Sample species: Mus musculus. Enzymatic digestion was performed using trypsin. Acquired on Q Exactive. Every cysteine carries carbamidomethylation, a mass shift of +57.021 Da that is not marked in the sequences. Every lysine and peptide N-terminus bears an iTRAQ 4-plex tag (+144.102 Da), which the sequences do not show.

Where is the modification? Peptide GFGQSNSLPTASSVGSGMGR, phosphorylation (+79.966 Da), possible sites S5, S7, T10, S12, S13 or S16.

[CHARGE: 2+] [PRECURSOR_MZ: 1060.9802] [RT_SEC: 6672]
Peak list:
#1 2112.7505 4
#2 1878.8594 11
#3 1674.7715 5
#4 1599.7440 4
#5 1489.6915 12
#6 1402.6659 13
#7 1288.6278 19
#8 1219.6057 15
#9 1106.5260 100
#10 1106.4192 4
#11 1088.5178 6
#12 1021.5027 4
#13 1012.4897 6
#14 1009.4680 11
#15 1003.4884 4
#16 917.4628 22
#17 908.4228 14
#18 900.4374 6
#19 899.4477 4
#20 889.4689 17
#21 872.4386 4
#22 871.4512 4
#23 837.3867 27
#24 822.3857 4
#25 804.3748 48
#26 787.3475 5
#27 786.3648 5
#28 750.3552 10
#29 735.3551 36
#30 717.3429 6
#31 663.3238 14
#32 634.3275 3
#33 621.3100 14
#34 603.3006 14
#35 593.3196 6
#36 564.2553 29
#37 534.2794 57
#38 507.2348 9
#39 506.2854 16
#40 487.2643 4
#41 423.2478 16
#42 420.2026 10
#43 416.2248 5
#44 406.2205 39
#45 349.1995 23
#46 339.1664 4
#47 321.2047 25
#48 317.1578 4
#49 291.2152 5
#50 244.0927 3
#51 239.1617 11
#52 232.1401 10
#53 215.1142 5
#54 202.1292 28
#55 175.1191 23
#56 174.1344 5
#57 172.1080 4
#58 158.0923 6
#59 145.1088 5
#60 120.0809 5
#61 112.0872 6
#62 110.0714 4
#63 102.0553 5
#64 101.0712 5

When tested against b5 at 621.3100 and b6 at 735.3551, the placement at S7 holds and the placement at S5 does not. On the basis of y11 at 1009.4680, y12 at 1106.5260 and y13 at 1219.6057, the site that fits is S7, not T10. The ions y9 at 837.3867, y12 at 1106.5260 and y13 at 1219.6057 fit S7 and not S12. GFGQSNS[+79.9663]LPTASSVGSGMGR, with S7 as the site.

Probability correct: 0.99
Ions assigned: imm Q = 101.0712; imm R-NH3 = 112.0872; imm F = 120.0809; tag ion = 145.1088; y1-NH3 = 158.0923; a1 = 174.1344; y1 = 175.1191; b1 = 202.1292; y2-NH3 = 215.1142; y2 = 232.1401; a2 = 321.2047; b2 = 349.1995; b3 = 406.2205; y4 = 420.2026; a4 = 506.2854; y5 = 507.2348; b4 = 534.2794; y6 = 564.2553; a5 = 593.3196; b5-H2O = 603.3006; b5 = 621.3100; y7 = 663.3238; b6-H2O = 717.3429; b6 = 735.3551; y8 = 750.3552; b7-H3PO4 = 804.3748; y9 = 837.3867; y10 = 908.4228; b8-H3PO4 = 917.4628; y11 = 1009.4680; y12-H2O = 1088.5178; y12 = 1106.5260; y13 = 1219.6057; y14-H3PO4 = 1288.6278; y15-H3PO4 = 1402.6659; y16-H3PO4 = 1489.6915; y18-H3PO4 = 1674.7715